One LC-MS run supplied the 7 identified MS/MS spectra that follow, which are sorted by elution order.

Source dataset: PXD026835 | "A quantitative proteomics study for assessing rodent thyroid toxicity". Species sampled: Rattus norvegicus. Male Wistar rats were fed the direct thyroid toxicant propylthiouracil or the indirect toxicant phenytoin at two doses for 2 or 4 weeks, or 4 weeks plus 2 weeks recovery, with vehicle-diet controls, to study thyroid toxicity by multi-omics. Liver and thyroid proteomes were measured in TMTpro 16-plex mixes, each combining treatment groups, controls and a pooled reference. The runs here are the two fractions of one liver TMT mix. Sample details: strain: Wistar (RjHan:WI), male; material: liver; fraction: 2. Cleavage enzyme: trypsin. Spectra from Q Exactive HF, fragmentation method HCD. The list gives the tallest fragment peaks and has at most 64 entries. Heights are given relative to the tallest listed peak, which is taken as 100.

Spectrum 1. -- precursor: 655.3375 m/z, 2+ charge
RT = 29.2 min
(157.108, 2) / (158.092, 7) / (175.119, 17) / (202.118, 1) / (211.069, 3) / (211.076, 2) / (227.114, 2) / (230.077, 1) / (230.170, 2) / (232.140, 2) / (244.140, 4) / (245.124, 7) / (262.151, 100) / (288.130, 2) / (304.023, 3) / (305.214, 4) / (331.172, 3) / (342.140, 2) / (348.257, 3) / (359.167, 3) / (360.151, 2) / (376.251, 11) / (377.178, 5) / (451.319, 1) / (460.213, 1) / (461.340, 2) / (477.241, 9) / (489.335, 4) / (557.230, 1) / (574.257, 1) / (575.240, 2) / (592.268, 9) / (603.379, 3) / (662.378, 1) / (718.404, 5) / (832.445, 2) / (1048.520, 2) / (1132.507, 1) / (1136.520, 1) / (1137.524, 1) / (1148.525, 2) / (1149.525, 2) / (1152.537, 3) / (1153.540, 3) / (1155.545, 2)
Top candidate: [+304.2071]-AINDNTN[+0.9840]SR (prob. 99%)
Mass error: +0.8 ppm
Cleavages seen: 8 of 8
Residues whose order the peaks leave open: none
Ions assigned:
157.108: y1-H2O+
158.092: y1-NH3+
175.119: y1+
230.077: int ND
244.140: y2-H2O+
245.124: y2-NH3+
262.151: y2+
305.214: tag ion
348.257: a1+
359.167: y3-H2O+
360.151: y3-NH3+
376.251: b1+
377.178: y3+
460.213: y4-H2O+
461.340: a2+
489.335: b2+
574.257: y5-H2O+
575.240: y5-NH3+
592.268: y5+
603.379: b3+
718.404: b4+
832.445: b5+
1048.520: b7+

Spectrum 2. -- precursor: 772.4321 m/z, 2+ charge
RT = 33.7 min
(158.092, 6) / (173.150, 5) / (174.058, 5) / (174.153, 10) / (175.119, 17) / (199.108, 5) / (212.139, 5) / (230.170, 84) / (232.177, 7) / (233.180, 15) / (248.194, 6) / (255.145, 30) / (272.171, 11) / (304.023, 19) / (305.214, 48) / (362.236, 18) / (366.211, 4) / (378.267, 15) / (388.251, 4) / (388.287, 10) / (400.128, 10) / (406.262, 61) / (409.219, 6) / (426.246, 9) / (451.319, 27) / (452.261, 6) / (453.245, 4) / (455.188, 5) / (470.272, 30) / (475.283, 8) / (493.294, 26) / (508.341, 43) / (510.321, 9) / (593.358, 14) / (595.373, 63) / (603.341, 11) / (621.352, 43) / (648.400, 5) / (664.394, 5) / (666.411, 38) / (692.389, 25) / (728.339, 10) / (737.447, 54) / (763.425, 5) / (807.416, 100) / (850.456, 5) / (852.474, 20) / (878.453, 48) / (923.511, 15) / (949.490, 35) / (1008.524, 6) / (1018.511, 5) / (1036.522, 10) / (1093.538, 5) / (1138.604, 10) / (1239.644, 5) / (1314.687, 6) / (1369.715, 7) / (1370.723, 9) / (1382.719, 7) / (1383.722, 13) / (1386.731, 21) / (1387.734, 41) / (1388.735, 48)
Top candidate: [+304.2071]-TSQADAASGK[+304.2071] (prob. 99%)
Mass error: -0.2 ppm
Cleavages seen: 9 of 9
Source protein: D-beta-hydroxybutyrate dehydrogenase, mitochondrial (Bdh1, P29147)
Organism: Rattus norvegicus
Residues whose order the peaks leave open: none
Ions assigned:
305.214: tag ion
378.267: a1+
406.262: b1+
451.319: y1+
475.283: b2-H2O+
493.294: b2+
508.341: y2+
593.358: a3+
595.373: y3+
603.341: b3-H2O+
621.352: b3+
648.400: y4-H2O+
664.394: a4+
666.411: y4+
692.389: b4+
737.447: y5+
763.425: precursor-H2O++
807.416: b5+
850.456: a6+
852.474: y6+
878.453: b6+
923.511: y7+
949.490: b7+
1008.524: a8+
1018.511: b8-H2O+
1036.522: b8+
1093.538: b9+
1138.604: y9+

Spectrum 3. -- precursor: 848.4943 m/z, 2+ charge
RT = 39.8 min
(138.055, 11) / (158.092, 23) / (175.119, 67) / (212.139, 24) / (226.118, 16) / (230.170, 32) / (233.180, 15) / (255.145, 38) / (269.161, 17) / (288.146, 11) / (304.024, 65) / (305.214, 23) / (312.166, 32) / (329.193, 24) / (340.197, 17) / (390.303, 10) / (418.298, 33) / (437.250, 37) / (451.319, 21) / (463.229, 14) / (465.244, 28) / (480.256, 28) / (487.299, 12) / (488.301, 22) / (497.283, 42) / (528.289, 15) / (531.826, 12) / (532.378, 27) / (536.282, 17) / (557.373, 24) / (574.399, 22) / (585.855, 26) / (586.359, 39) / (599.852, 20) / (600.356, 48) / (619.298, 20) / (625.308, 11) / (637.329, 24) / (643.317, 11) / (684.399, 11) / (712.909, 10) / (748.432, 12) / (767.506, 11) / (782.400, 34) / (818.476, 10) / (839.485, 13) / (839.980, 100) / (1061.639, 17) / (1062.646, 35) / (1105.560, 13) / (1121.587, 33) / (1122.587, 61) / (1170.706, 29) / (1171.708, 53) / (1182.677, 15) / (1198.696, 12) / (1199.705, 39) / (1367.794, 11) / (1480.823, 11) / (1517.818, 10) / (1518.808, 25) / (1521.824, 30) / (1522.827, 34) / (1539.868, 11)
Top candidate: [+304.2071]-LRPLYNHPAGPR selected as M+1 (prob. 99%)
Cleavages seen: 6 of 11
Residues whose order the peaks leave open: P3-N6, P8-A9, G10-P11
Ions assigned:
158.092: y1-NH3+
175.119: y1+
226.118: int PAG
255.145: y2-NH3+
305.214: tag ion
312.166: y3-NH3+
329.193: y3+
390.303: a1+
418.298: b1+
480.256: y5-NH3+
497.283: y5+
557.373: b2-NH3+
574.399: b2+
599.852: b7++
600.356: b7++ isotope
625.308: int PLYNH
767.506: b4-NH3+
839.485: precursor-NH3++
839.980: precursor-NH3++ isotope
1061.639: b6+
1062.646: b6+ isotope
1121.587: y10+
1122.587: y10+ isotope
1170.706: a7+
1171.708: a7+ isotope
1198.696: b7+
1199.705: b7+ isotope

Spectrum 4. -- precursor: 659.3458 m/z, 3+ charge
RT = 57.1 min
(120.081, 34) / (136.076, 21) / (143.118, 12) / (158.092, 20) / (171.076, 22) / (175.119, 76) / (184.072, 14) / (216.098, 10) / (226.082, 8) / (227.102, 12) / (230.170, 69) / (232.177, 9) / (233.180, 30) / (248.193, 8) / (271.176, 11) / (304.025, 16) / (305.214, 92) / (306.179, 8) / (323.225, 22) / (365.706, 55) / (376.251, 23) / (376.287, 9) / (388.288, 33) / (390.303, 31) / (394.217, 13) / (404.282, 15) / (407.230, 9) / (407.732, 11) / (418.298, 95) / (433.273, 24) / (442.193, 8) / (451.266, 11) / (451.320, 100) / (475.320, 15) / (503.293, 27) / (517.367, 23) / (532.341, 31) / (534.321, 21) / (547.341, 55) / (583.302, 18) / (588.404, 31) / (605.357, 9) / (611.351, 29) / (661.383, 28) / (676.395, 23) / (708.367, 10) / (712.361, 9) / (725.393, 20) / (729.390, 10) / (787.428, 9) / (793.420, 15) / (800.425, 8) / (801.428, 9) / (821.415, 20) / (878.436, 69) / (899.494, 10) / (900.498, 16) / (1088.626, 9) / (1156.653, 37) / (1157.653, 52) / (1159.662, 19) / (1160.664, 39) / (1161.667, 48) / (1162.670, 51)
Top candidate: [+304.2071]-LENC[+57.0215]GITSANC[+57.0215]K[+304.2071] selected as M+1 (prob. 99%)
Cleavages seen: 8 of 11
Source protein: Ribonuclease inhibitor (Rnh1, P29315)
Organism: Rattus norvegicus
Residues whose order the peaks leave open: I6-A9
Ions assigned:
305.214: tag ion
306.179: y2++
390.303: a1+
418.298: b1+
451.320: y1+
547.341: b2+
611.351: y2+
661.383: b3+
708.367: y3-NH3+
725.393: y3+
793.420: a4+
821.415: b4+
878.436: b5+

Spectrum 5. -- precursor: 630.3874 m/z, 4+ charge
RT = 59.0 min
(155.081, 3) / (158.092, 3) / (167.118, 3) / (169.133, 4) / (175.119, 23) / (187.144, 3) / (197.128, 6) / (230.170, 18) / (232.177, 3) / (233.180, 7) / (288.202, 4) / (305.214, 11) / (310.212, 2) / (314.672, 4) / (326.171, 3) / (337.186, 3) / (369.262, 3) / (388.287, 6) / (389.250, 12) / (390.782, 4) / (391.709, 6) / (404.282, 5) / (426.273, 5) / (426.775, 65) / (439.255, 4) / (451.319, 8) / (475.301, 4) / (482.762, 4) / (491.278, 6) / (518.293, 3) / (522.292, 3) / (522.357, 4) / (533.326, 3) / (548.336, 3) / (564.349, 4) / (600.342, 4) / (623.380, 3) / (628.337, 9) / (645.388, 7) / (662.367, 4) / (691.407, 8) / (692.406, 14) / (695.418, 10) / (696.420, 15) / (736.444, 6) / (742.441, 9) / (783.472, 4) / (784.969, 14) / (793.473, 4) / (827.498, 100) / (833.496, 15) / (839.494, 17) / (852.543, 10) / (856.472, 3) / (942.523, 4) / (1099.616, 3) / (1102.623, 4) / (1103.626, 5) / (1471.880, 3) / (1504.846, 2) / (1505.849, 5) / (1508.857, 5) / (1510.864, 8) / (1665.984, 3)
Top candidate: [+304.2071]-K[+304.2071]DPPPK[+304.2071]DPVIETIR selected as M+1 (prob. 99%)
Cleavages seen: 10 of 13
Residues whose order the peaks leave open: P5-K6, P8-I10
Ions assigned:
158.092: y1-NH3+
169.133: int PV-CO
175.119: y1+
197.128: int PV
288.202: y2+
305.214: tag ion
310.212: int PVI
369.262: b1++
389.250: y3+
426.775: b2++
439.255: int PVIE
475.301: b3++
518.293: y4+
548.336: int K[+304.2071]D
564.349: b7+++
645.388: int PK[+304.2071]D
736.444: y10++
742.441: int PPK[+304.2071]D
784.969: y11++
827.498: y7+
833.496: y12++
839.494: int PPPK[+304.2071]D
852.543: b2+
942.523: y8+
1471.880: y10+
1665.984: y12+

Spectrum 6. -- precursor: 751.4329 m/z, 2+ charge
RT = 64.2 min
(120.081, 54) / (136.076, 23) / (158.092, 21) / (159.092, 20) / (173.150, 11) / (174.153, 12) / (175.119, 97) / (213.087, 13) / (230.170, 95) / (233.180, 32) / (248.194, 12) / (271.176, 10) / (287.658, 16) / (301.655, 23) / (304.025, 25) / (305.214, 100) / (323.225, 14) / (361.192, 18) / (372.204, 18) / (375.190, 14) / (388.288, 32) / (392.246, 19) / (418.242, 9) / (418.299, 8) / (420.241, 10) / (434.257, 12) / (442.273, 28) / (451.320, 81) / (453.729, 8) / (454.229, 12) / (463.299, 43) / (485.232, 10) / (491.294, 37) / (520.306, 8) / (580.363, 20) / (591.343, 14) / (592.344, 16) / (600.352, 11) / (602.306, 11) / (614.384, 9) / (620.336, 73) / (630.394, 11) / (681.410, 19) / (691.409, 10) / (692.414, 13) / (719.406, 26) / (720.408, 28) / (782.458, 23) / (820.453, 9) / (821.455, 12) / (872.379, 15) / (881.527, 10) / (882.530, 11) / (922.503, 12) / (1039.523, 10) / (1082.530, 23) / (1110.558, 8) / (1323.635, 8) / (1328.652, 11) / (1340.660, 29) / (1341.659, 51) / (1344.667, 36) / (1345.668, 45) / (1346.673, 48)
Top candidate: [+304.2071]-WEVTTEK[+304.2071] selected as M+1 (prob. 99%)
Cleavages seen: 6 of 6
Source protein: Flavin-containing monooxygenase 3 (Fmo3, Q9EQ76)
Organism: Rattus norvegicus
Residues whose order the peaks leave open: none
Ions assigned:
159.092: imm W
305.214: tag ion
451.320: y1+
463.299: a1+
491.294: b1+
580.363: y2+
592.344: a2+
620.336: b2+
681.410: y3+
691.409: a3+
692.414: a3+ isotope
719.406: b3+
720.408: b3+ isotope
782.458: y4+
820.453: b4+
821.455: b4+ isotope
881.527: y5+
882.530: y5+ isotope

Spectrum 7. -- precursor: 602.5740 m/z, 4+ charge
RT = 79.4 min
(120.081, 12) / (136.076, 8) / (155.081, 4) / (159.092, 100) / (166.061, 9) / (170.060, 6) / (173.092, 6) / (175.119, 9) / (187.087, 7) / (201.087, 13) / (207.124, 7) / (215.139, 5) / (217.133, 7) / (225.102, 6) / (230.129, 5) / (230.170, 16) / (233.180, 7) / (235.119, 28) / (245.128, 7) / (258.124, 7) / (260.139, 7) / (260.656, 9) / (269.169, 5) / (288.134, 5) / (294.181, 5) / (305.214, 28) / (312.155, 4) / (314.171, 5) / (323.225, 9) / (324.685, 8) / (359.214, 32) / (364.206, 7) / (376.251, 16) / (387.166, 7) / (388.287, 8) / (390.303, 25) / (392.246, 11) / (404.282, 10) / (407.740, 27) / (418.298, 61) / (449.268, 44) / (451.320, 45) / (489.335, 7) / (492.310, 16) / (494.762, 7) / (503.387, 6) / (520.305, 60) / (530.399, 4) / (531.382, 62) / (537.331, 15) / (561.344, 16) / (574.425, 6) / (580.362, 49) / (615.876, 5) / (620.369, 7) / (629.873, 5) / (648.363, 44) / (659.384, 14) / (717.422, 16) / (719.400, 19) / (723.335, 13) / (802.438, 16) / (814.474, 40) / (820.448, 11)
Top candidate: [+304.2071]-SGAQATWAELSWPHEK[+304.2071] selected as M+1 (prob. 99%)
Cleavages seen: 10 of 15
Source protein: Hemopexin (Hpx, P20059)
Organism: Rattus norvegicus
Residues whose order the peaks leave open: W7-W12
Ions assigned:
155.081: int AT-H2O
159.092: imm W
173.092: int AT
201.087: int AE
207.124: int PH-CO
230.129: int WA-CO
235.119: int PH
258.124: int WA
260.139: int TW-CO
288.134: int TW
305.214: tag ion
314.171: int AEL
359.214: y3++
387.166: int WAE
392.246: b1+
407.740: y4++
449.268: b2+
451.320: y1+
492.310: a3+
520.305: b3+
580.362: y2+
620.369: a4+
648.363: b4+
717.422: y3+
719.400: b5+
802.438: b6-H2O+
814.474: y4+
820.448: b6+